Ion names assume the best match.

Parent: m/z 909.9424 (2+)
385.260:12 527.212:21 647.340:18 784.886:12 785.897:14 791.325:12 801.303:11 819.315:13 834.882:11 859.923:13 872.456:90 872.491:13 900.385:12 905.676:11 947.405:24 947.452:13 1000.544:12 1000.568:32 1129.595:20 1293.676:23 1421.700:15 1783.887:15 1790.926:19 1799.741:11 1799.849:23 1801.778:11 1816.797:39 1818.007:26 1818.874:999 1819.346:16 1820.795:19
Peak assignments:
m/z 872.456: y7
m/z 1129.595: y9
m/z 1421.700: y11
m/z 784.886: y12(2+)
m/z 527.212: b4
m/z 819.315: b6
m/z 947.405: b7
m/z 801.303: b6-H2O
m/z 791.325: a6
Top hit: YSFEYEKPNEFPLR
ID confidence: 99%
Modifications: none; Monoisotopic mass: 1817.8625 Da; Share of listed intensity explained: 14%; Backbone bonds with an ion: 6 of 13; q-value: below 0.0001

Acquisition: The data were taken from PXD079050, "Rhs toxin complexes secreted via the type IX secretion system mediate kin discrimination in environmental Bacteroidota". The sample comes from Chryseobacterium nematophagum. Recorded for this sample: material: culture supernatant (secreted proteins); genotype: wild type; time: overnight culture; extract: TCA precipitation. Cleavage enzyme: trypsin. MS instrument: timsTOF HT.